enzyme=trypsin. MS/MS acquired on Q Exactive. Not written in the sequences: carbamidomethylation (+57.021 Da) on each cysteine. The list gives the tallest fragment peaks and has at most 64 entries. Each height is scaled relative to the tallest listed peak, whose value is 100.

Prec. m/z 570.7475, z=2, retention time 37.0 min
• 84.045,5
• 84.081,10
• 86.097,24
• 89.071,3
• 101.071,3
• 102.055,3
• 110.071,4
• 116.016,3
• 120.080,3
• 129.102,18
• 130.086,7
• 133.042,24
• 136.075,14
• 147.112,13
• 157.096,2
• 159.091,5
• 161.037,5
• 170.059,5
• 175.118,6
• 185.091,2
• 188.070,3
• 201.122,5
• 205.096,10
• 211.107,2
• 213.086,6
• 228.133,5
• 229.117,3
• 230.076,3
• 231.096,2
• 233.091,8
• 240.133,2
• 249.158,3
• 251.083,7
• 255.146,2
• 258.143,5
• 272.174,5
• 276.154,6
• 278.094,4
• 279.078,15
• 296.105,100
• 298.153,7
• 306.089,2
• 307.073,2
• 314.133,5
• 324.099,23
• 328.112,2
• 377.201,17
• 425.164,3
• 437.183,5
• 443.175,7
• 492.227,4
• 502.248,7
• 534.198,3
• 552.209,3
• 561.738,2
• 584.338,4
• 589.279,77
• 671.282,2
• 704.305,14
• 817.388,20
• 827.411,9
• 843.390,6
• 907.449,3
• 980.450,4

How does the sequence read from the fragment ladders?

Since the precursor at m/z 570.7475 has charge 2+, its neutral mass is 1139.480 Da.

We read the y series from the C-terminus, starting from water plus a proton (19.018):
y1 147.112: +128.094 = K
y2 276.154: +129.042 = E
y3 377.201: +101.047 = T
y4 492.227: +115.026 = D
y5 589.279: +97.052 = P
y6 704.305: +115.026 = D
y7 817.388: +113.083 = L/I
y8 980.450: +163.062 = Y
Interval from the last y ion to the full peptide (MH+): 160.04 = C(+57.02)

b fragments, read from the N-terminus, starting with one proton (1.007):
b2 324.099: +323.092 = a gap consistent with C(+57.02) + Y
b3 437.183: +113.084 = L/I
b4 552.209: +115.026 = D

This spectrum was matched to CYLDPDTEK, which has a computed mass of 1139.480 Da. The ladders do not distinguish L from I.

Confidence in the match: confident, 99%
Annotated peaks: [(147.112, "y1"), (276.154, "y2"), (377.201, "y3"), (492.227, "y4"), (589.279, "y5"), (704.305, "y6"), (817.388, "y7"), (980.450, "y8"), (324.099, "b2"), (437.183, "b3"), (552.209, "b4"), (129.102, "y1-H2O"), (130.086, "y1-NH3"), (258.143, "y2-H2O"), (306.089, "b2-H2O"), (534.198, "b4-H2O"), (133.042, "a1"), (296.105, "a2"), (561.738, "parent-H2O++"), (185.091, "int. DP-CO"), (201.122, "int. LD-CO"), (213.086, "int. DP"), (229.117, "int. LD"), (231.096, "int. TE"), (314.133, "int. PDT"), (328.112, "int. DPD"), (443.175, "int. PDTE"), (84.045, "immonium E-H2O"), (84.081, "immonium K-NH3"), (86.097, "immonium L/I"), (102.055, "immonium E"), (136.075, "immonium Y")]